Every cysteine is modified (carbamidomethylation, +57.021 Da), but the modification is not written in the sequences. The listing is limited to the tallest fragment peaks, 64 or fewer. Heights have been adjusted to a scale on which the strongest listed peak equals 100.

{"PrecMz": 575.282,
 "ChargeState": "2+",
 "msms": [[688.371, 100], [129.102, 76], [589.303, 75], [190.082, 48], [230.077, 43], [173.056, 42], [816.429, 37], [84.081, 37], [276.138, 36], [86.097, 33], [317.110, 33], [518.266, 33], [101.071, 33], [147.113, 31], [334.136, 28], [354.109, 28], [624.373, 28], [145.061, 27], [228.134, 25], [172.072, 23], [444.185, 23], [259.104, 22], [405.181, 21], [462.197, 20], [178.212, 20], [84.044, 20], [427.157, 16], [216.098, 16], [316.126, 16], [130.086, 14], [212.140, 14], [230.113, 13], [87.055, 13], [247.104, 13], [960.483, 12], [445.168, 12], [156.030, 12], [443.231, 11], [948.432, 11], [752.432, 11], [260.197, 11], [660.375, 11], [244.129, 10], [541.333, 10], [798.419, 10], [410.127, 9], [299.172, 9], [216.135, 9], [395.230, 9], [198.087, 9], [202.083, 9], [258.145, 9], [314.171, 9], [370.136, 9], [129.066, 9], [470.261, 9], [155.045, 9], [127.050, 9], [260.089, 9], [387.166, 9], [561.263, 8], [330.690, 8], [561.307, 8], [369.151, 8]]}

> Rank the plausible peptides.
M[+15.9949]KELAVQSGNG, probability 99%

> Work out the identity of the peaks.
immonium E-H2O 84.044, immonium K-NH3 84.081, immonium L/I 86.097, immonium N 87.055, immonium Q 101.071, internal-SG-H2O 127.050, internal-SG 145.061, y2-H2O 172.072, y2-NH3 173.056, y2 190.082, internal-QS-H2O 198.087, b2-CH4SO 212.140, internal-QS 216.098, internal-VQ 228.134, y3-NH3 230.077, y3 247.104, internal-KE 258.145, internal-SGN 259.104, b2 276.138, internal-AVQ 299.172, internal-ELA 314.171, y4-H2O 316.126, y4-NH3 317.110, y4 334.136, b3-H2O 387.166, b3 405.181, b8-H2O 2+ 443.231, y5-H2O 444.185, y5-NH3 445.168, y5 462.197, b4 518.266, y6 561.263, a5 561.307, b5 589.303, b6-CH4SO 624.373, a6 660.375, b6 688.371, b7-CH4SO 752.432, b7-H2O 798.419, b7 816.429, b9 960.483

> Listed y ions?
y2, y3, y4, y5 and y6.

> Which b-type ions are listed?
b2, b3, b4, b5, b6, b7 and b9.

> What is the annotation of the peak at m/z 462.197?
At m/z 462.197 the ion is y5, which denotes the last 5 residues (QSGNG), charge 1+.